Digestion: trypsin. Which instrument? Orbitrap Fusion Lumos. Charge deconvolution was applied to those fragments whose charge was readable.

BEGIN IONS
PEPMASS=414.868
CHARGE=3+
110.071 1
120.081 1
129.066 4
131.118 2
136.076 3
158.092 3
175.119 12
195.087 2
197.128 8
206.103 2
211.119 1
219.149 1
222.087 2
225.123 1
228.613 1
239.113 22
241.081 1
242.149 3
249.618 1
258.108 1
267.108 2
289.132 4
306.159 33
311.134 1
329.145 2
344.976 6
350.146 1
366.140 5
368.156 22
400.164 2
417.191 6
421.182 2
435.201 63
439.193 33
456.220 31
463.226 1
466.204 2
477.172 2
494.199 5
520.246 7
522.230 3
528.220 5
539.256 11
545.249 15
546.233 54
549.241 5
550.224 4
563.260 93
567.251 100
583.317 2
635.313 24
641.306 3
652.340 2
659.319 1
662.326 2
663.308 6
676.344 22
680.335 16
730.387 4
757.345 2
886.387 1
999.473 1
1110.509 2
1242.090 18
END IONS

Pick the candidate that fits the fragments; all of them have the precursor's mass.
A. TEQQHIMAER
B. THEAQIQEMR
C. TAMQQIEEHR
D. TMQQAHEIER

THEAQIQEMR (B).

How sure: almost certain
Marked peaks: 110.071 (immonium H) | 158.092 (y1-NH3) | 175.119 (y1) | 211.119 (a2) | 239.113 (b2) | 242.149 (internal QI) | 258.108 (internal QE) | 267.108 (internal HE) | 289.132 (y2-NH3) | 306.159 (y2) | 311.134 (internal EAQ-H2O) | 329.145 (internal EAQ) | 350.146 (b3-H2O) | 368.156 (b3) | 417.191 (y3-H2O) | 421.182 (b4-H2O) | 435.201 (y3) | 439.193 (b4) | 466.204 (internal HEAQ) | 539.256 (a5) | 545.249 (y4-H2O) | 546.233 (y4-NH3) | 549.241 (b5-H2O) | 550.224 (b5-NH3) | 563.260 (y4) | 567.251 (b5) | 652.340 (a6) | 659.319 (y5-NH3) | 662.326 (b6-H2O) | 663.308 (b6-NH3) | 676.344 (y5) | 680.335 (b6)